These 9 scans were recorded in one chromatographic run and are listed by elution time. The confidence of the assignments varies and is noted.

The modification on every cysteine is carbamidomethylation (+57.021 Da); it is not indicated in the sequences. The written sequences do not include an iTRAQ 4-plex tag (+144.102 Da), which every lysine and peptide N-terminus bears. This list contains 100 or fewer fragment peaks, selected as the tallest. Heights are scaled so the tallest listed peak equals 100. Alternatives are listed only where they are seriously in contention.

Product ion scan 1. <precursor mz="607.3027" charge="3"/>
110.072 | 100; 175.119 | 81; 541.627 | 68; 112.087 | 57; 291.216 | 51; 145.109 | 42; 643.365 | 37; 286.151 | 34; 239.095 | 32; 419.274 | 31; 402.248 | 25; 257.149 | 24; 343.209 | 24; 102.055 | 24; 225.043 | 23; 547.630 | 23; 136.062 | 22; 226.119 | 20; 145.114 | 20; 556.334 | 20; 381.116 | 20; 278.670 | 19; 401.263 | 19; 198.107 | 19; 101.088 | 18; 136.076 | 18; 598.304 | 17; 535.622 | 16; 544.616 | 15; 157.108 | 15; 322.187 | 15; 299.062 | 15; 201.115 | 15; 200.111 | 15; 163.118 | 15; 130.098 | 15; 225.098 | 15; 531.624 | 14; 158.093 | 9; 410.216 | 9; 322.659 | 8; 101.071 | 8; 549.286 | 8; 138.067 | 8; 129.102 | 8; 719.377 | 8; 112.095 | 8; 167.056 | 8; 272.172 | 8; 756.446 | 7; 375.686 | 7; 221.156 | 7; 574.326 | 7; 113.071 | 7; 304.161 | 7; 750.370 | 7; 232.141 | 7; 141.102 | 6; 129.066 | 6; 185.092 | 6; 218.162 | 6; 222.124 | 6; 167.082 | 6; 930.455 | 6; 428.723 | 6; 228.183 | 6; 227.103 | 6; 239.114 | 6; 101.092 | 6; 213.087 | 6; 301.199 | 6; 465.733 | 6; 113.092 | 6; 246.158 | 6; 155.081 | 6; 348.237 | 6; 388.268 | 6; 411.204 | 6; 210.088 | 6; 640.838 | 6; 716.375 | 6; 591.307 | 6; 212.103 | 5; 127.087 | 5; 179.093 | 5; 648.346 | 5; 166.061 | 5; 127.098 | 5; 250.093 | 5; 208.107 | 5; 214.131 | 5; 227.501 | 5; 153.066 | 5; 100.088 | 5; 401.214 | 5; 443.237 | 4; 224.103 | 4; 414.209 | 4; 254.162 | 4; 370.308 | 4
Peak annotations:
291.216  y1
419.274  y2
556.334  y3
278.670  y3^2+
643.365  y4
322.187  y4^2+
756.446  y5
246.158  b1
598.304  b5
401.263  y2-H2O
402.248  y2-NH3
218.162  a1
101.071  imm(Q)
110.072  imm(H)
145.109  tag ion
Assignment: THSAGTS(ph)PTISHQK
Confidence: uncertain, 45%
Other possibilities: THSAGT(ph)SPTISHQK (outside chance, 25%); THS(ph)AGTSPTISHQK (outside chance, 15%); THSAGTSPT(ph)ISHQK (outside chance, 10%)

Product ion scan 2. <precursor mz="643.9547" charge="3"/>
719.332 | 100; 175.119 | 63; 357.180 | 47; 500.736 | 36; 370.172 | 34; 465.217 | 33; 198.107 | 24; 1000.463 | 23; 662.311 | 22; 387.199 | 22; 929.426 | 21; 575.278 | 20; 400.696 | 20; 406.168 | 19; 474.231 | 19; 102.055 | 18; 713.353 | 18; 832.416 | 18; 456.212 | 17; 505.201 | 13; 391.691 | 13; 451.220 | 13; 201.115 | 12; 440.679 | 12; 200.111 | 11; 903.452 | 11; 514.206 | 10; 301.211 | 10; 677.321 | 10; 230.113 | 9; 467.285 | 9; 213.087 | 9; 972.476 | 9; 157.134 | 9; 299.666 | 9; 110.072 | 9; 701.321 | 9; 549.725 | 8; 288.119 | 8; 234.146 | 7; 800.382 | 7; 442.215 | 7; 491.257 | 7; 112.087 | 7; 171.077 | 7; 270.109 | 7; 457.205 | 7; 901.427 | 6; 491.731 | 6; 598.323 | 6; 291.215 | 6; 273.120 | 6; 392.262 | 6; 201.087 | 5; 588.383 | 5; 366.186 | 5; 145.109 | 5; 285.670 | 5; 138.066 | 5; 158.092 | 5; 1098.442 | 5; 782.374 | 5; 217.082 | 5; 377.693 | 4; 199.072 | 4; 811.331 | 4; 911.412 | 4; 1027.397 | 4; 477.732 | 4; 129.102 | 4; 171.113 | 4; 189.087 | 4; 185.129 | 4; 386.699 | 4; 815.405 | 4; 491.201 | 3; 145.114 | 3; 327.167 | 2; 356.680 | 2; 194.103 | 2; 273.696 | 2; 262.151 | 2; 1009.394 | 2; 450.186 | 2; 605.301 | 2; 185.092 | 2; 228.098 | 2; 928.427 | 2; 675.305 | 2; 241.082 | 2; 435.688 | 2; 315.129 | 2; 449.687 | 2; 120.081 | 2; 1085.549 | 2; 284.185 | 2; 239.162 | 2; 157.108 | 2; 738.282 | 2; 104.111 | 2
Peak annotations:
175.119  y1
387.199  y3
194.103  y3^2+
474.231  y4
575.278  y5
662.311  y6
719.332  y7
832.416  y8
903.452  y9
301.211  b1
811.331  b5
406.168  b5^2+
449.687  b6^2+
1027.397  b7
514.206  b7^2+
1098.442  b8
549.725  b8^2+
157.108  y1-H2O
158.092  y1-NH3
273.120  y2-NH3
370.172  y3-NH3
457.205  y4-NH3
701.321  y7-H2O
467.285  b3-H3PO4
234.146  b3-H3PO4^2+
598.323  b4-H3PO4
299.666  b4-H3PO4^2+
713.353  b5-H3PO4
357.180  b5-H3PO4^2+
800.382  b6-H3PO4
400.696  b6-H3PO4^2+
440.679  b6-H2O^2+
929.426  b7-H3PO4
1009.394  b7-H2O
465.217  b7-H3PO4^2+
505.201  b7-H2O^2+
1000.463  b8-H3PO4
500.736  b8-H3PO4^2+
157.134  int(AL-CO)
171.077  int(ST-H2O)
171.113  int(LG)
185.092  int(SP)
185.129  int(AL)
189.087  int(ST)
199.072  int(SE-H2O)
201.087  int(EA)
213.087  int(PD)
217.082  int(SE)
270.109  int(SEA-H2O)
288.119  int(SEA)
102.055  imm(E)
112.087  imm(R-NH3)
145.109  tag ion
450.186  b6^2+ M+1
Assignment: RPS(ph)MDSEALGSTSPDR
Confidence: secure, 99%
Precursor error: +0.1 ppm
Share of listed intensity explained: 75%
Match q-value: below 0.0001

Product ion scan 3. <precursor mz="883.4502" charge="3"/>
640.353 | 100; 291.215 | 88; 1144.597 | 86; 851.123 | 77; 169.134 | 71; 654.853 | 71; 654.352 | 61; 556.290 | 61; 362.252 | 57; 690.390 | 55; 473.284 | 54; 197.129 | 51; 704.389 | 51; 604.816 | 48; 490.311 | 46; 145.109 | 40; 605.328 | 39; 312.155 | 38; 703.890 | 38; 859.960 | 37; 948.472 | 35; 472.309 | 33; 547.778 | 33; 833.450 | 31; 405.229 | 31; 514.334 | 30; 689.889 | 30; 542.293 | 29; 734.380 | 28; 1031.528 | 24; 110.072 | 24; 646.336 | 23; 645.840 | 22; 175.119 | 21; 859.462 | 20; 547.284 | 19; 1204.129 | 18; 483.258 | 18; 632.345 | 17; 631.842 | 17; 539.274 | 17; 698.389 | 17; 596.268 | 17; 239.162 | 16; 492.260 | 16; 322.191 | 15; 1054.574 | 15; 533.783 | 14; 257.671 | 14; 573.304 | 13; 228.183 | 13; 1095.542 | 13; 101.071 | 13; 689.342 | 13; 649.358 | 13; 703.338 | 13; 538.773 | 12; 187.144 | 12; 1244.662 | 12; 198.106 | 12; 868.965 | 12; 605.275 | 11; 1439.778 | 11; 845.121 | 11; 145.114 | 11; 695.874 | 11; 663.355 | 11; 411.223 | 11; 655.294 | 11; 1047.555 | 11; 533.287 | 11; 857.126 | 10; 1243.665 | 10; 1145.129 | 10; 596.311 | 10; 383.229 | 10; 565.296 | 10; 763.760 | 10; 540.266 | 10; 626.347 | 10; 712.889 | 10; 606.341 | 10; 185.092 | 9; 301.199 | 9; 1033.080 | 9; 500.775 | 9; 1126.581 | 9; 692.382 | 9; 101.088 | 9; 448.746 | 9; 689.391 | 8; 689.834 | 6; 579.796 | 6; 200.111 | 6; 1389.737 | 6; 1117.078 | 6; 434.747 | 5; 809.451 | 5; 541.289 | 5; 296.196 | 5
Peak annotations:
291.215  y1
362.252  y2
490.311  y3
734.380  y5
833.450  y6
948.472  y7
1144.597  y9
1243.665  y10
1439.778  y12
514.334  b3
257.671  b3^2+
322.191  b4^2+
605.275  b9^2+
703.338  b11^2+
473.284  y3-NH3
1126.581  y9-H2O
663.355  y11-NH3^2+
626.347  b4-NH3
809.451  b6-H3PO4
405.229  b6-H3PO4^2+
448.746  b7-H3PO4^2+
492.260  b8-H3PO4^2+
556.290  b9-H3PO4^2+
596.268  b9-H2O^2+
604.816  b10-H3PO4^2+
654.352  b11-H3PO4^2+
703.890  b12-H3PO4^2+
859.462  b15-H3PO4^2+
296.196  int(PVV)
312.155  int(PVD)
411.223  int(VPVD)
540.266  int(PVDVE)
655.294  int(PVDVED)
101.071  imm(Q)
145.109  tag ion
654.853  b11-H3PO4^2+ M+1
704.389  b12-H3PO4^2+ M+1
859.960  b15-H3PO4^2+ M+1
1244.662  y10 M+1
Assignment: RGREPS(ph)SSQPVVPVDVEDQAK
Confidence: probable, 95%
Precursor error: +2.9 ppm
Share of listed intensity explained: 50%

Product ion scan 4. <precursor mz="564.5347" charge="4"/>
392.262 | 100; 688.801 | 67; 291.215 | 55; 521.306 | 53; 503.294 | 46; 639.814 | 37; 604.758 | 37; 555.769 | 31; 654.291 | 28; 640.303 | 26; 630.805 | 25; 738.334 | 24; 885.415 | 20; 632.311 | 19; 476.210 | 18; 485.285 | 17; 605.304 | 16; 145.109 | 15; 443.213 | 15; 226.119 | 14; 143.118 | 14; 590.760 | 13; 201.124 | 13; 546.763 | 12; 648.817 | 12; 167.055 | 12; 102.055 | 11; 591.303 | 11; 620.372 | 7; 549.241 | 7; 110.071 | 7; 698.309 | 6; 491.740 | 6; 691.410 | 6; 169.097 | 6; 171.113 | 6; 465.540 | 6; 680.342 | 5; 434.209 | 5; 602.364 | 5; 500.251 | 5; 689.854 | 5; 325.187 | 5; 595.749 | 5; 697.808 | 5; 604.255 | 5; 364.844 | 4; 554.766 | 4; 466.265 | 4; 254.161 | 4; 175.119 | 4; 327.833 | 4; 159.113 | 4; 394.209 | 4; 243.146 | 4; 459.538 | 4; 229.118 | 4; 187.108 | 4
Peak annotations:
291.215  y1
392.262  y2
521.306  y3
620.372  y4
691.410  y5
476.210  b3
632.311  b4
604.758  b9^2+
654.291  b10^2+
697.808  b11^2+
503.294  y3-H2O
602.364  y4-H2O
466.265  y8-NH3^2+
885.415  b7-H3PO4
443.213  b7-H3PO4^2+
491.740  b8-H3PO4^2+
555.769  b9-H3PO4^2+
595.749  b9-H2O^2+
605.304  b10-H3PO4^2+
648.817  b11-H3PO4^2+
688.801  b11-H2O^2+
738.334  b12-H2O^2+
143.118  int(VA-CO)
159.113  int(VS-CO)
169.097  int(VS-H2O)
171.113  int(VA)
187.108  int(VS)
201.124  int(VE-CO)
226.119  int(PQ)
229.118  int(VE)
254.161  int(RP)
325.187  int(PQV)
102.055  imm(E)
145.109  tag ion
698.309  b11^2+ M+1
Assignment: SEDRPSS(ph)PQVSVAAVETK
Confidence: favoured, 75%
Other possibilities: SEDRPS(ph)SPQVSVAAVETK (outside chance, 20%)

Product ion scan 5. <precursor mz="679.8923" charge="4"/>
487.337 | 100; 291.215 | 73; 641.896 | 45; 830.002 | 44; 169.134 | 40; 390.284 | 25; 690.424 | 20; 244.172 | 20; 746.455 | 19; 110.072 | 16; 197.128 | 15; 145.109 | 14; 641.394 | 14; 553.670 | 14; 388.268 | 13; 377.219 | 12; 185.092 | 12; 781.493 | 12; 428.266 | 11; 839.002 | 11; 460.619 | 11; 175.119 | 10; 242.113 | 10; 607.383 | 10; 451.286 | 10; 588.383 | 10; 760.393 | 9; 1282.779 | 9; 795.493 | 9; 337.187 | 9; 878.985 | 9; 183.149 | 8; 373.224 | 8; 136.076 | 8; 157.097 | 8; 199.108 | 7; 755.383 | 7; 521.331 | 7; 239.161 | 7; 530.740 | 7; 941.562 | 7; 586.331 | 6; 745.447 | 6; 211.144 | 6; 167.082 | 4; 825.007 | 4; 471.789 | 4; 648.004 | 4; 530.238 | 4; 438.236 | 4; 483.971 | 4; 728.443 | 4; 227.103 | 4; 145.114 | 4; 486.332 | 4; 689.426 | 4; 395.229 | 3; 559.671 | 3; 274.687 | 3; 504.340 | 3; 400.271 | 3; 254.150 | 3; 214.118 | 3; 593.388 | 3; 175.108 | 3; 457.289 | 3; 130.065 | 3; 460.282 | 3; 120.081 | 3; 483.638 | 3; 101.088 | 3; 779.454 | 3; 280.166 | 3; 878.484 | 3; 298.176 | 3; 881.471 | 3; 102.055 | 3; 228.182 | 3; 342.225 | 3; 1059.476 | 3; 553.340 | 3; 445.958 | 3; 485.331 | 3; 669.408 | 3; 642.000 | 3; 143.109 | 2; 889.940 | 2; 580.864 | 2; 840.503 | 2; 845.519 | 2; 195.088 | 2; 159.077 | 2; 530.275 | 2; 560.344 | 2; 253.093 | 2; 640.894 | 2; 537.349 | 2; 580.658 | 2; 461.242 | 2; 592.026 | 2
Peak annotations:
291.215  y1
390.284  y2
487.337  y3
244.172  y3^2+
588.383  y4
689.426  y5
746.455  y6
845.519  y7
471.789  y8^2+
504.340  b2
745.447  b5
373.224  b5^2+
941.562  b7
607.383  b8^2+
728.443  y6-H2O
486.332  b2-H2O
1282.779  b9-H3PO4
641.896  b9-H3PO4^2+
690.424  b10-H3PO4^2+
795.493  b12-H3PO4^2+
839.002  b13-H3PO4^2+
878.985  b13-H2O^2+
157.097  int(VG)
159.077  int(GT)
167.082  int(SP-H2O)
169.134  int(PV-CO)
183.149  int(PL-CO)
185.092  int(SP)
197.128  int(PV)
199.108  int(TP)
211.144  int(PL)
242.113  int(PSG)
254.150  int(GPV)
280.166  int(PLS-H2O)
298.176  int(PLS)
395.229  int(PPLS)
438.236  int(PSGPV)
145.109  tag ion
Assignment: KSPSGPVKS(ph)PPLSPVGTTPVK
Confidence: secure, 99%
Precursor error: -0.8 ppm
Share of listed intensity explained: 61%
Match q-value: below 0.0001

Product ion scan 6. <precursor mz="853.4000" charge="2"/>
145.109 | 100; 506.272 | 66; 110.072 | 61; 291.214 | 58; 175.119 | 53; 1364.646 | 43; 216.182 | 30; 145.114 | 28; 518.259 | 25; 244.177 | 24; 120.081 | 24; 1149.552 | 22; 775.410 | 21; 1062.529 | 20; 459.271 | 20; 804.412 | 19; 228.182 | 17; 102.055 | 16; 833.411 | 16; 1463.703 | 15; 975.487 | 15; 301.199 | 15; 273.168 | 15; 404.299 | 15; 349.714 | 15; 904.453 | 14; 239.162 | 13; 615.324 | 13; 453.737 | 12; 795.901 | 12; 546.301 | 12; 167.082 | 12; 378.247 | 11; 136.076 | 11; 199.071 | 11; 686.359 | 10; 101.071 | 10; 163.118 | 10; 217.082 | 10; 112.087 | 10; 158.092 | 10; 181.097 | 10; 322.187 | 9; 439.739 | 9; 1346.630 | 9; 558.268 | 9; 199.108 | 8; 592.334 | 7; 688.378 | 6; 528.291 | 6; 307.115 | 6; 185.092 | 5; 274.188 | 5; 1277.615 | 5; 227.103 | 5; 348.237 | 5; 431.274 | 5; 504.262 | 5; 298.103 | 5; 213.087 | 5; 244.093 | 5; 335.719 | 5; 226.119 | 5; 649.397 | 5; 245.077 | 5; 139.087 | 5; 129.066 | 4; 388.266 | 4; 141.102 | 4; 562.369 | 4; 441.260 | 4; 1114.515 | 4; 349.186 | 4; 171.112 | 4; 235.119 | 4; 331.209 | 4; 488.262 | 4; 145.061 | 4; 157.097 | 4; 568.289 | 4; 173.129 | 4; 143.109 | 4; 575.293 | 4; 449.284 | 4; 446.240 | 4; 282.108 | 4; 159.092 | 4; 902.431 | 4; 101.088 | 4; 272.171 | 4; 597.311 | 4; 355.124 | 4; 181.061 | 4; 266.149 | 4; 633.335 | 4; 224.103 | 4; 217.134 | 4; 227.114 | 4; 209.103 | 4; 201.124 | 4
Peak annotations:
175.119  y1
322.187  y2
506.272  y4
244.177  b1
331.209  b2
459.271  b3
546.301  b4
633.335  b5
833.411  b7
158.092  y1-NH3
488.262  y4-H2O
575.293  y5-H3PO4
688.378  y6-H3PO4
775.410  y7-H3PO4
904.453  y8-H3PO4
975.487  y9-H3PO4
1062.529  y10-H3PO4
1149.552  y11-H3PO4
1277.615  y12-H3PO4
1364.646  y13-H3PO4
441.260  b3-H2O
528.291  b4-H2O
615.324  b5-H2O
686.359  b6-H2O
902.431  b8-H2O
216.182  a1
431.274  a3
804.412  prec-H3PO4^2+
101.071  imm(Q)
102.055  imm(E)
112.087  imm(R-NH3)
120.081  imm(F)
145.109  tag ion
Assignment: VSQSSAESLS(ph)PSFR
Confidence: secure, 98%
Precursor error: +0.7 ppm
Share of listed intensity explained: 51%

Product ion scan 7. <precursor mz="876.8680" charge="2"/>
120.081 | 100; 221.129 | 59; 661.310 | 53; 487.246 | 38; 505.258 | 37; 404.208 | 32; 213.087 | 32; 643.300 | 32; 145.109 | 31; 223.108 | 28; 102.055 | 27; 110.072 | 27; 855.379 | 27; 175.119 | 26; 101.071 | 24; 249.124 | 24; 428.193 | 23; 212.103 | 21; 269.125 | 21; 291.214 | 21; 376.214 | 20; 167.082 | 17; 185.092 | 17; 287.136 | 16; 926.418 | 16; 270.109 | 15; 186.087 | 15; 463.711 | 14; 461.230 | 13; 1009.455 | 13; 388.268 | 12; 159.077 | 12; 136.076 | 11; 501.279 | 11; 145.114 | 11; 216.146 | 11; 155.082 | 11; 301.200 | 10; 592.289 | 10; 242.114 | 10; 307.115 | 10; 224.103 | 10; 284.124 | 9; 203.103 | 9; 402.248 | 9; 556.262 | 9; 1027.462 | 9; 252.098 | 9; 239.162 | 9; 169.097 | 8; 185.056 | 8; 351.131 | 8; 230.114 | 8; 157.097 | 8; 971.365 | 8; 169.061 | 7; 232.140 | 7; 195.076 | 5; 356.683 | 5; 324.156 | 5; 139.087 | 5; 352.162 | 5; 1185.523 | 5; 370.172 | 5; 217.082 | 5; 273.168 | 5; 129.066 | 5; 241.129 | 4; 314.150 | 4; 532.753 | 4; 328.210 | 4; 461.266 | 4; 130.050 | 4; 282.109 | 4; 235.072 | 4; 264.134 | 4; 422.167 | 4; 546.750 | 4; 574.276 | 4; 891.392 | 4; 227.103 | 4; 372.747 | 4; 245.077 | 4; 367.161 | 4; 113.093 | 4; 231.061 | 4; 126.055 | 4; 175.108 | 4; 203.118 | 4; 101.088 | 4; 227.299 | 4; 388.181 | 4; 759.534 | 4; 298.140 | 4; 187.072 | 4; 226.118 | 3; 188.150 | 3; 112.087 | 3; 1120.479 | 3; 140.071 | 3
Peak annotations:
223.108  y2
324.156  y3
216.146  b1
273.168  b2
404.208  b3
505.258  b4
592.289  b5
971.365  b8
487.246  b4-H2O
574.276  b5-H2O
661.310  b6-H3PO4
188.150  a1
376.214  a3
269.125  int(TGQ-H2O)
284.124  int(PDA)
287.136  int(TGQ)
388.181  int(TTGQ)
101.071  imm(Q)
120.081  imm(F)
145.109  tag ion
Assignment: AGMTSS(ph)PDATTGQTFG
Confidence: favoured, 75%
Other possibilities: AGMTSSPDAT(ph)TGQTFG (outside chance, 15%); AGMTSSPDATT(ph)GQTFG (outside chance, 10%)

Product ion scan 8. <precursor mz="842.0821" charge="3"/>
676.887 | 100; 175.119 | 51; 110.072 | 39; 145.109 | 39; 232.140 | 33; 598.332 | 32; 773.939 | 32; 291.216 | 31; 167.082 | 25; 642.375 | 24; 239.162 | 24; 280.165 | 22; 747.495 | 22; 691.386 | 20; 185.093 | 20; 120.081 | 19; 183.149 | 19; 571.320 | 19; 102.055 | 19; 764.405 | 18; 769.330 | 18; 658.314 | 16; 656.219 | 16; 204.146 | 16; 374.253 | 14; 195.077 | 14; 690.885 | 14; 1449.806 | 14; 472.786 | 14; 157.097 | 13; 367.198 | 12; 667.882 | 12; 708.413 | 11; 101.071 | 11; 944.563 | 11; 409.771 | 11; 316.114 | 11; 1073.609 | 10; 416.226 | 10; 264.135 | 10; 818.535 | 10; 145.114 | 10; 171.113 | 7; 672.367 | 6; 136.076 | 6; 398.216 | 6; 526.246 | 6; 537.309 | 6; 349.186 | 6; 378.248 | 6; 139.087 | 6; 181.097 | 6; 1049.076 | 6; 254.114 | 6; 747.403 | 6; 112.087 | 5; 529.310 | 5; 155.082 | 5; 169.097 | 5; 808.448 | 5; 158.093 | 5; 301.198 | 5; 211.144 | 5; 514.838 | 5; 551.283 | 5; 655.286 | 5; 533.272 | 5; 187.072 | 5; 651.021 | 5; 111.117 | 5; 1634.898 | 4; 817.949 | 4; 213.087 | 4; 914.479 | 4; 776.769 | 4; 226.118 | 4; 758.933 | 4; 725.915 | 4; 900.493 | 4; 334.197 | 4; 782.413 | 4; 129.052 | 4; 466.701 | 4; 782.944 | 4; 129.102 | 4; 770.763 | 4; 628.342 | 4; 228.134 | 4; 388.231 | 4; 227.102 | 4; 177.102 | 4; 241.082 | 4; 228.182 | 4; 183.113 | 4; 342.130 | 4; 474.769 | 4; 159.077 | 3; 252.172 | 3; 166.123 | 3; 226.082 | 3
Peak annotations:
175.119  y1
181.097  y3^2+
571.320  y5
672.367  y6
944.563  y7
472.786  y7^2+
1073.609  y8
537.309  y8^2+
642.375  y10^2+
232.140  b1
416.226  b3
529.310  b4
158.093  y1-NH3
676.887  y11-H3PO4^2+
1449.806  y12-H3PO4
773.939  y13-H3PO4^2+
398.216  b3-H2O
598.332  b5-H3PO4
782.413  b7-H3PO4
204.146  a1
301.198  a2
388.231  a3
102.055  imm(E)
112.087  imm(R-NH3)
145.109  tag ion
Assignment: SPSLS(ph)PSPPS(ph)PIEKTPLGER
Confidence: favoured, 75%
Other possibilities: SPSLSPS(ph)PPS(ph)PIEKTPLGER (outside chance, 20%)

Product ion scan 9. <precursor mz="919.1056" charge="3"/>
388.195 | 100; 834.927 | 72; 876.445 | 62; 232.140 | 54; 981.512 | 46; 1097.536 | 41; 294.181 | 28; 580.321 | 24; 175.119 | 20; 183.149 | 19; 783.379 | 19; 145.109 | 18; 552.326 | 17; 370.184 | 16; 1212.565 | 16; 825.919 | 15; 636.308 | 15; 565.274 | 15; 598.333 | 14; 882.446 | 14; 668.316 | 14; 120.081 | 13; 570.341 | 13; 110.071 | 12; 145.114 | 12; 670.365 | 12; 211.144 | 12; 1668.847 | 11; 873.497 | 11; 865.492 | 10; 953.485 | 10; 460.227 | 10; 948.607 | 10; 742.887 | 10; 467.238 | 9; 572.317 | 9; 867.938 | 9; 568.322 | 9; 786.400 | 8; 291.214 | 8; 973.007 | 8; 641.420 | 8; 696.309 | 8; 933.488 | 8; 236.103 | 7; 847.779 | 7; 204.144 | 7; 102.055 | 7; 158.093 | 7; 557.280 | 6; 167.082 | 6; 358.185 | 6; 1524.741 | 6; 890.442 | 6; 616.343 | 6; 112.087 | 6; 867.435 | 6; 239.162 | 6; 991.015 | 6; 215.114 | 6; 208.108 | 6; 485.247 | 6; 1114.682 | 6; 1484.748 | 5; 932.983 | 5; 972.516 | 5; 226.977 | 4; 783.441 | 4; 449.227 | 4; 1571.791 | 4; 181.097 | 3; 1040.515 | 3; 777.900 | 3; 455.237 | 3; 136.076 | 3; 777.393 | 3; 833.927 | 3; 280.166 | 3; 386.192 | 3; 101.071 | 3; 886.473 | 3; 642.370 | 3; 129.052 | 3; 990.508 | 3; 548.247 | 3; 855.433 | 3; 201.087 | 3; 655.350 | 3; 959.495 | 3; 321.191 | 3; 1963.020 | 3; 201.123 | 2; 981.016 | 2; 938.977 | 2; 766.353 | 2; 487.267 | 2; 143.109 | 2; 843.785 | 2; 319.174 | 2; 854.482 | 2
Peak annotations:
175.119  y1
181.097  y3^2+
565.274  y5
636.308  y6
783.379  y7
882.446  y8
953.485  y9
1040.515  y10
1097.536  y11
1212.565  y12
1484.748  y13
742.887  y13^2+
1571.791  y14
786.400  y14^2+
1668.847  y15
834.927  y15^2+
232.140  b1
319.174  b2
696.309  b5
158.093  y1-NH3
215.114  y2-NH3
548.247  y5-NH3
766.353  y7-NH3
777.393  y14-H2O^2+
825.919  y15-H2O^2+
876.445  y16-H3PO4^2+
932.983  y17-H3PO4^2+
981.512  y18-H3PO4^2+
388.195  b3-H3PO4
485.247  b4-H3PO4
598.333  b5-H3PO4
204.144  a1
668.316  a5
183.149  int(PI-CO)
211.144  int(PI)
572.317  int(PSKD)
102.055  imm(E)
112.087  imm(R-NH3)
120.081  imm(F)
145.109  tag ion
777.900  y14-H2O^2+ M+1
933.488  y17-H3PO4^2+ M+1
Assignment: SSS(ph)PIPLT(ph)PSKDGSAVFAGFEGR
Confidence: secure, 98%
Precursor error: +1.4 ppm
Share of listed intensity explained: 65%

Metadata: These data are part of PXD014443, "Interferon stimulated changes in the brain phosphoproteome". The biological source of the sample is Mus musculus. Experimental condition: material: primary astrocytes; extract: singly phosphorylated peptides; fraction: 2. The digestion used trypsin. Analysis was carried out on Q Exactive.